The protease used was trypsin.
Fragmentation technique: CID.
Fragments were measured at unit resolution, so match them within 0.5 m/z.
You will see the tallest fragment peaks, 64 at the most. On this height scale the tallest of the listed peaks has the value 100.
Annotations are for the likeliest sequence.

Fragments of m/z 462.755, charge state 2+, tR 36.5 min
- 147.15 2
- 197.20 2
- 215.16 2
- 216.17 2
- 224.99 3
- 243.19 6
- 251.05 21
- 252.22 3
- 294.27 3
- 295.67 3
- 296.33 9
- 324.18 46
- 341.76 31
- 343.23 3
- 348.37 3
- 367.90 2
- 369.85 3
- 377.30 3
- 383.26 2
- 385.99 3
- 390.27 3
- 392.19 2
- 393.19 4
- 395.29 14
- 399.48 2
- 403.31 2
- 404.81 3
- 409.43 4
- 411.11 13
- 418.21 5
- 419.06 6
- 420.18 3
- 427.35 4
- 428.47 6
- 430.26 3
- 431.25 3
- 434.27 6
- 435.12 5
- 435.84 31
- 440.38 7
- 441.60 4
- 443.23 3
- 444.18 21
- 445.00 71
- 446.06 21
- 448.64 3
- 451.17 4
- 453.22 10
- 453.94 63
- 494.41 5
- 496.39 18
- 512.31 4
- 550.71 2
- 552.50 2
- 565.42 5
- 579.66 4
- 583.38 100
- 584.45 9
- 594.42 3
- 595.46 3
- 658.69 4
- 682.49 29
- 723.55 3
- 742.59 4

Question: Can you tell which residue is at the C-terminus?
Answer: That is lysine (K).

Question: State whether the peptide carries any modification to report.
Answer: No.

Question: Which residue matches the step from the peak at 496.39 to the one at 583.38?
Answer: The interval measures 86.99 and matches serine (S), residue mass 87.03.

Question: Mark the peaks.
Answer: y1 at 147.15; a2 at 215.16; b2 at 243.19; y2 at 294.27; b3-H2O at 324.18; y6++ at 341.76; y3-H2O at 377.30; y3 at 395.29; p-H2O++ at 453.94; y4 at 496.39; b5-H2O at 512.31; y5-H2O at 565.42; y5 at 583.38; y5 isotope at 584.45; y6 at 682.49

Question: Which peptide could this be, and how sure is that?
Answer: EIVSTTFK [very strong]

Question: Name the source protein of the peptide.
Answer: Phosphate:Na+ symporter (SAMN02745229_03229, A0A1M6BVN1, Butyrivibrio fibrisolvens), residues 478 to 485.

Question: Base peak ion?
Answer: That's y5 at m/z 583.38, in other words the last 5 residues (STTFK), charge 1+.